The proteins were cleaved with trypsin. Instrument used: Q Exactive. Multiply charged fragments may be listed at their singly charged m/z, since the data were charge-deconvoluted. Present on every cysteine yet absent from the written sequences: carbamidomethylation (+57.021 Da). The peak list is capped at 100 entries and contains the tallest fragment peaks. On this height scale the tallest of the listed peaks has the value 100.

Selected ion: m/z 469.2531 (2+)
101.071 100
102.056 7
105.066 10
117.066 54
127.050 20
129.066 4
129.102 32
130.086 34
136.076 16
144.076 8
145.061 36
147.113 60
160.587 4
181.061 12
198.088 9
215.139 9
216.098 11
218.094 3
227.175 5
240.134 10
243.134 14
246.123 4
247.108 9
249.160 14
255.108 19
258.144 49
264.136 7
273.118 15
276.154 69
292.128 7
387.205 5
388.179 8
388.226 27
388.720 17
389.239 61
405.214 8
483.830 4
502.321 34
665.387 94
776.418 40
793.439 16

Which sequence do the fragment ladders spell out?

Precursor record: m/z 469.2531 | charge 2+ | neutral mass 936.492 Da.

y series | from C-terminus | start H2O + H+ (19.018):
y1 147.113: +128.095 = K
y2 276.154: +129.041 = E
y3 389.239: +113.085 = L/I
y4 502.321: +113.082 = L/I
y5 665.387: +163.066 = Y
y6 793.439: +128.052 = Q
The last y ion falls 144.06 short of MH+, which corresponds to possibly G + S (order not shown)

b fragments, read from the N-terminus, starting with one proton (1.007):
b2 145.061: +144.054 = possibly G + S (order not shown)
b3 273.118: +128.057 = Q

Reading, N- to C-terminus: [144.054 Da]QYLLEK (unresolved stretches are given as masses). Read L as L or I.

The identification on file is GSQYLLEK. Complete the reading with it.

144.054: GS, 144.053 by calculation
Peptide mass: 936.492 Da (calculated).

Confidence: very strong, 99%
Fragment ions:
- Q immonium, 101.071
- y5, 665.387
- y2, 276.154
- y3, 389.239
- y1, 147.113
- a2, 117.066
- y2-H2O, 258.144
- y6-NH3, 776.418
- b2, 145.061
- y4, 502.321
- y1-NH3, 130.086
- y1-H2O, 129.102
- y6-H2O 2+, 388.226
- b2-H2O, 127.050
- b3-H2O, 255.108
- Y immonium, 136.076
- y6, 793.439
- b3, 273.118
- int LE, 243.134
- int SQ, 216.098
- int LE-CO, 215.139
- int SQ-H2O, 198.088
- int QYL, 405.214
- int QY, 292.128
- E immonium, 102.056
- int QY-CO, 264.136
- int LL, 227.175